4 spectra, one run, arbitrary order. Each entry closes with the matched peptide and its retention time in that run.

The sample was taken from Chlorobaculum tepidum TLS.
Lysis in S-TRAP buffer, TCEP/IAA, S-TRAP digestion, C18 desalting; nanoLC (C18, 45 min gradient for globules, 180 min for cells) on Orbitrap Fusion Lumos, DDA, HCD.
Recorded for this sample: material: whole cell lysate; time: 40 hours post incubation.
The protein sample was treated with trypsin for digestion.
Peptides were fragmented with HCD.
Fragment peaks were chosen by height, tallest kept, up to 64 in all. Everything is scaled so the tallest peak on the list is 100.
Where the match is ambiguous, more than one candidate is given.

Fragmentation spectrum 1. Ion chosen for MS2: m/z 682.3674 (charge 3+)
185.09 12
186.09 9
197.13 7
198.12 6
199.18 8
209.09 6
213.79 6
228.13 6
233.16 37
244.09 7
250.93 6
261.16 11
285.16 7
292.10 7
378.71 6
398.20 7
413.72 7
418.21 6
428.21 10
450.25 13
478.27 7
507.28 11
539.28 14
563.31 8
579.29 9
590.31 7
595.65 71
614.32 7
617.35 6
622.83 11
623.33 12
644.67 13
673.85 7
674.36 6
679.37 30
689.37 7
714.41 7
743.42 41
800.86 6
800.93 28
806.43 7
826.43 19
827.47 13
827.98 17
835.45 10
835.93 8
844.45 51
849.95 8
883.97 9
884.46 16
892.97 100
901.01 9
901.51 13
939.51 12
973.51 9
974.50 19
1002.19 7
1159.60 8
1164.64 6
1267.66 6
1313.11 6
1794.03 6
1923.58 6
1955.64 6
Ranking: {"LFPSDKLNRPAQVEAGFR": "secure"}
Fragment assignments: y4 at 450.25 | y5 at 579.29 | y9 at 974.50 | y11++ at 622.83 | y12++ at 679.37 | y13++ at 743.42 | y14++ at 800.93 | y15++ at 844.45 | y16++ at 892.97 | y16+++ at 595.65 | y17+++ at 644.67 | b2 at 261.16 | y11-NH3++ at 614.32 | y15-H2O++ at 835.45 | y15-NH3++ at 835.93 | y16-H2O++ at 883.97 | y16-NH3++ at 884.46 | a2 at 233.16 | internal-PS at 185.09 | internal-LN at 228.13 | internal-PSDK at 428.21 | y11++ M+1 at 623.33
RT: 137.8 min

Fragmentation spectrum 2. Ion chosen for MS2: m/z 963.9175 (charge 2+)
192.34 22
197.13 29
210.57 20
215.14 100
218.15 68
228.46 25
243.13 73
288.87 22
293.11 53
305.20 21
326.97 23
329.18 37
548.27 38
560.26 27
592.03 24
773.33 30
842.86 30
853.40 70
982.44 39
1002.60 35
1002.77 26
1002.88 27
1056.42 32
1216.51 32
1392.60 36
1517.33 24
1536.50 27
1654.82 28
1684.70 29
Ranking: {"ELYEGSEHEAAYSNEAK": "secure"}
Fragment assignments: y2 at 218.15 | y5 at 548.27 | y8 at 853.40 | y9 at 982.44 | y10++ at 560.26 | y13 at 1392.60 | y15 at 1684.70 | y15++ at 842.86 | b2 at 243.13 | b11 at 1216.51 | y3-H2O at 329.18 | b9-H2O at 1056.42 | a2 at 215.14 | internal-YE at 293.11
RT: 60.5 min

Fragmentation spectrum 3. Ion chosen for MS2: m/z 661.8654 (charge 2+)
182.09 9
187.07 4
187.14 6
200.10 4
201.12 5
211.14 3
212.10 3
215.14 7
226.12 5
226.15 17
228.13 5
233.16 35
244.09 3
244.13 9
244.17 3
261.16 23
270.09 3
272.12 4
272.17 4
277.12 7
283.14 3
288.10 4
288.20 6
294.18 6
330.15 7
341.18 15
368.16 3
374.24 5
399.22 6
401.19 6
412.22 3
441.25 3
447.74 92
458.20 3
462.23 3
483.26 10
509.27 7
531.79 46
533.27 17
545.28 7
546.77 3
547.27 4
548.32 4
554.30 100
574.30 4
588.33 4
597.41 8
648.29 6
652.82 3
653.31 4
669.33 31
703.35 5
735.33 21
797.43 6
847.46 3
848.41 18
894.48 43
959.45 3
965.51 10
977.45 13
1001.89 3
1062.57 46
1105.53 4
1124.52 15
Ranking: {"FIPAPKDPANPR": "secure"}
Fragment assignments: y2 at 272.17 | y5 at 554.30 | y6 at 669.33 | y7 at 797.43 | y7++ at 399.22 | y8 at 894.48 | y8++ at 447.74 | y9 at 965.51 | y9++ at 483.26 | y10 at 1062.57 | y10++ at 531.79 | y11++ at 588.33 | b2 at 261.16 | a2 at 233.16 | internal-IP at 211.14 | internal-NP at 212.10 | internal-PK at 226.15 | internal-KD at 244.13 | internal-PAN at 283.14 | internal-PKD at 341.18 | internal-APKD at 412.22 | internal-PAPKD at 509.27
RT: 86.9 min

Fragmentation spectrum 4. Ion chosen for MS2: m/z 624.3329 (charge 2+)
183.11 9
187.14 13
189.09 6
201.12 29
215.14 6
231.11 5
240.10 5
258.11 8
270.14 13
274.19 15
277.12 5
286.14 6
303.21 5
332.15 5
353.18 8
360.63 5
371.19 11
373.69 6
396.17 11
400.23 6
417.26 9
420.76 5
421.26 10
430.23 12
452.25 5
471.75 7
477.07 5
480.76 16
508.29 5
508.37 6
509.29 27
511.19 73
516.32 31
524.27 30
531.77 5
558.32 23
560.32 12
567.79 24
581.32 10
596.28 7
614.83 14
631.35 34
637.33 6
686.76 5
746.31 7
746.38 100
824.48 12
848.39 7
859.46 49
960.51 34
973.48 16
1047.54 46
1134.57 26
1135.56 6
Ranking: {"LSSTIDDVNKR": "secure"}
Fragment assignments: y2 at 303.21 | y3 at 417.26 | y4 at 516.32 | y5 at 631.35 | y6 at 746.38 | y6++ at 373.69 | y7 at 859.46 | y7++ at 430.23 | y8 at 960.51 | y8++ at 480.76 | y9 at 1047.54 | y9++ at 524.27 | y10 at 1134.57 | y10++ at 567.79 | b2 at 201.12 | y3-NH3 at 400.23 | y8-H2O++ at 471.75 | b2-H2O at 183.11 | b3-H2O at 270.14 | b4-H2O at 371.19 | internal-TI-CO at 187.14 | internal-ST at 189.09 | internal-TI at 215.14
RT: 90.0 min